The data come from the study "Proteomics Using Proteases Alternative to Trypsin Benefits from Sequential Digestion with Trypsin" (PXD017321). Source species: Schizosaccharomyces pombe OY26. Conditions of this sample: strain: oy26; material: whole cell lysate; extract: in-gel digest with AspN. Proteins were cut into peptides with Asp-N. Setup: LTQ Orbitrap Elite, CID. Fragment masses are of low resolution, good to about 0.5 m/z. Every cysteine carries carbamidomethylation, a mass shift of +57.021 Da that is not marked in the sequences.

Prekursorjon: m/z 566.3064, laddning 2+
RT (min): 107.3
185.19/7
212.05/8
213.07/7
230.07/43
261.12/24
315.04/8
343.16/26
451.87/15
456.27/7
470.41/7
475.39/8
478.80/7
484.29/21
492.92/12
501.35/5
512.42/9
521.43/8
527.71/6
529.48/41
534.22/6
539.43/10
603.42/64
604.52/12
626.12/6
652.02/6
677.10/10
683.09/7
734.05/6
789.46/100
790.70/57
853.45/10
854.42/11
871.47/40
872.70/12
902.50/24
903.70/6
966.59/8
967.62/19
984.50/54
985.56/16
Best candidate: DNLWKTILE
Confidence: 99%
Other contenders: none
Mods: none
Elemental formula: C52H82N12O16
Error: +0.9 ppm
Backbone bonds with an ion: 6 of 8
Source protein: Translation machinery-associated protein 20 (tma20, P87313)
Position in protein: 173-181
Precursor neutral mass: 1130.598 Da
Annotation: b2-H2O = 212.05, b2 = 230.07, y2 = 261.12, a3 = 315.04, b3 = 343.16, y7++ = 451.87, y4 = 475.39, b8++ = 492.92, y5 = 603.42, y5 13C = 604.52, y6 = 789.46, b7-H2O = 853.45, b7-NH3 = 854.42, b7 = 871.47, y7 = 902.50, y7 13C = 903.70, b8-H2O = 966.59, b8-NH3 = 967.62, b8 = 984.50, b8 13C = 985.56